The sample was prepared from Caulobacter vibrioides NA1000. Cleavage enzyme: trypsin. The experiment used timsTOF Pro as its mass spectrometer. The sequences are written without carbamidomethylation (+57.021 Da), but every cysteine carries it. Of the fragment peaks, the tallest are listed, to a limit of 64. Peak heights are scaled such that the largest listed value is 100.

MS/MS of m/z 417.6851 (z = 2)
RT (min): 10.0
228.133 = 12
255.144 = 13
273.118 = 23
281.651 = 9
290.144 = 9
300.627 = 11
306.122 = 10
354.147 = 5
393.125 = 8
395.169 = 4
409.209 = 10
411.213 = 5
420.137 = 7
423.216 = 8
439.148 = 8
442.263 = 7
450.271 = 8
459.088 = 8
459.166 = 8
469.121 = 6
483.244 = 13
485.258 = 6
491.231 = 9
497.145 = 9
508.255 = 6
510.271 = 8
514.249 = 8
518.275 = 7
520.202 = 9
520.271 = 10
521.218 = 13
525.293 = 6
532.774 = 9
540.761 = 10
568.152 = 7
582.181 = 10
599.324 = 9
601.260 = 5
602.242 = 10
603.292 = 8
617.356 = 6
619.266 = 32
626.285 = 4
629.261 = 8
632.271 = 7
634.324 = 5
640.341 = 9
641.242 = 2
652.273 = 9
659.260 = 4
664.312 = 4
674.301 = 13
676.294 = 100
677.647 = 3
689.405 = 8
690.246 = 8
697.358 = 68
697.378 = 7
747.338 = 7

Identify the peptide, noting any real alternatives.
{"SAGVDDDR": "99%"}

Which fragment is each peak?
228.133  int. AGV
273.118  y2-NH3
290.144  y2
520.202  y4
601.260  y5-H2O
602.242  y5-NH3
619.266  y5
659.260  y6-NH3
676.294  y6
747.338  y7

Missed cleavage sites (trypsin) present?
No missed cleavages.

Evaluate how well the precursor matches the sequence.
The deviation from the calculated m/z of 417.6830 is +4.9 ppm.

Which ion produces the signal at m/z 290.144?
The peak at m/z 290.144 is y2: the last 2 residues (DR), charge 1+.

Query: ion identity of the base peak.
The signal at m/z 676.294 is annotated y6: the last 6 residues (GVDDDR), charge 1+.